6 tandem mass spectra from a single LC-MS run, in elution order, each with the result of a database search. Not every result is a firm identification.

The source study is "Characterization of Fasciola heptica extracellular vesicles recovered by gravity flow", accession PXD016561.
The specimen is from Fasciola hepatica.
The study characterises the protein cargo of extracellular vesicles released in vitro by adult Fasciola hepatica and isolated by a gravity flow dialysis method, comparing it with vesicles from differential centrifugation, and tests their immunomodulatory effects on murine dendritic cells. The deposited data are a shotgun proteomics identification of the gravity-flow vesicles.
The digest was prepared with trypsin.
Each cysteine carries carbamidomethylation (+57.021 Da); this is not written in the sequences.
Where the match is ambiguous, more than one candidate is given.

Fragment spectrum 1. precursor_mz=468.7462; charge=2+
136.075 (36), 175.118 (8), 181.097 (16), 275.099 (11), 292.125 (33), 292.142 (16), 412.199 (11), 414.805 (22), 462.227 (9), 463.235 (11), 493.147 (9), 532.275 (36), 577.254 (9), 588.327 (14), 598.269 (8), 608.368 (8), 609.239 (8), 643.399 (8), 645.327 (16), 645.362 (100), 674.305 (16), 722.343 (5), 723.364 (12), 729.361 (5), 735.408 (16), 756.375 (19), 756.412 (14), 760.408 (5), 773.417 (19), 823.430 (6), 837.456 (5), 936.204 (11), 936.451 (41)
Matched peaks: 136.075 [Imm-Y]; 175.118 [y1+]; 275.099 [b2-NH3+]; 292.125 [b2+]; 532.275 [y4+]; 645.362 [y5+]; 756.375 [y6-NH3+]; 773.417 [y6+]
Candidate: YQLEVER
Match confidence: 60%
Precursor neutral mass: 935.478 Da

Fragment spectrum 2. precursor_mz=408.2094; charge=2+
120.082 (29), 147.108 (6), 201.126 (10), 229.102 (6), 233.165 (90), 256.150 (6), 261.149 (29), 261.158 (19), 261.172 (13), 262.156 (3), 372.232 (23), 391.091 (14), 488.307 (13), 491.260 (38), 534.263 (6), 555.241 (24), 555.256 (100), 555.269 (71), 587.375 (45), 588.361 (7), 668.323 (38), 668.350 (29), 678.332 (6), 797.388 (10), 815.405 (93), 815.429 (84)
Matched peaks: none
Candidate: not identified
Precursor neutral mass: 814.404 Da

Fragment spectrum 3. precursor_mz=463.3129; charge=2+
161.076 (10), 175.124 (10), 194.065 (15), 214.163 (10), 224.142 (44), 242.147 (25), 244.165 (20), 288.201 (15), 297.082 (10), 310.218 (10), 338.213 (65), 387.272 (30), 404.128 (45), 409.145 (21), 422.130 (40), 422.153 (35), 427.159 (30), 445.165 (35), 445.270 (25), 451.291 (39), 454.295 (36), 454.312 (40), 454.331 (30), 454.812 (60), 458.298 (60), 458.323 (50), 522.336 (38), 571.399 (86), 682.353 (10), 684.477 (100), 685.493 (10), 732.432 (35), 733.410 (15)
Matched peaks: 224.142 [b2-H2O+]; 242.147 [b2+]; 288.201 [y2+]; 338.213 [b3-NH3+]; 387.272 [y3+]; 451.291 [b4-NH3+]; 454.312 [prec-H2O++]; 522.336 [b5-NH3+]; 571.399 [y5+]; 684.477 [y6+]
Candidate: QLILAVLR
Match confidence: 60%
Precursor neutral mass: 924.611 Da

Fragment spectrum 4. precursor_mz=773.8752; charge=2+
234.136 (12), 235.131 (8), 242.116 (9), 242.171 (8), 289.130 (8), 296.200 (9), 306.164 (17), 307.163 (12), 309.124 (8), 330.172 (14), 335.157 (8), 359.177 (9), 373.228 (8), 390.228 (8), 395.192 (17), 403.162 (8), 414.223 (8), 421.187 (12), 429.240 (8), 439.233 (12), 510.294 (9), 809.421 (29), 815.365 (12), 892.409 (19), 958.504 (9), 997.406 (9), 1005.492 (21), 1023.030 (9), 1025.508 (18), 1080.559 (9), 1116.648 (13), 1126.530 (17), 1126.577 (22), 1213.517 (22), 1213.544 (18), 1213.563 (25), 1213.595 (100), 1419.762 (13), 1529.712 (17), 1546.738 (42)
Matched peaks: 306.164 [a2+]; 403.162 [internal TDW]; 421.187 [b3+]; 439.233 [y3+]; 809.421 [y6+]; 1025.508 [y8+]; 1213.595 [y10+]; 1546.738 [prec+]
Candidate: WFSTTDWIATYR
Match confidence: 55%
Precursor neutral mass: 1545.736 Da

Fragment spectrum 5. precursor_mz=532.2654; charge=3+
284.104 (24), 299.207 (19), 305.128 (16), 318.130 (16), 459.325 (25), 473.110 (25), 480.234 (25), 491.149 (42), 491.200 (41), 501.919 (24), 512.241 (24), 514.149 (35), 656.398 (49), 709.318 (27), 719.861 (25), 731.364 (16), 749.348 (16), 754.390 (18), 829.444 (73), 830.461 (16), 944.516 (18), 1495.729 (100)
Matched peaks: none
Candidate: not identified
Precursor neutral mass: 1593.774 Da

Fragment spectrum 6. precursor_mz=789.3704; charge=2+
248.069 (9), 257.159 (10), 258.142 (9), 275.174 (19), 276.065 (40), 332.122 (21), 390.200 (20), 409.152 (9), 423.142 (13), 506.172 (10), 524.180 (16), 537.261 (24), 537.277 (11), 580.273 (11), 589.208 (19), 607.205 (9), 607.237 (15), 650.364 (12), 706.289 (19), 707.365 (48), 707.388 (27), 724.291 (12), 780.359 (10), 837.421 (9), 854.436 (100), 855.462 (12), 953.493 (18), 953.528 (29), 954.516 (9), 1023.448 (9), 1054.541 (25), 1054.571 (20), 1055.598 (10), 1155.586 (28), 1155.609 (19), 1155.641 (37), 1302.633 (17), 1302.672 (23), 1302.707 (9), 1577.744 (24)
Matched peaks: none
Candidate: no reliable match
Precursor neutral mass: 1576.726 Da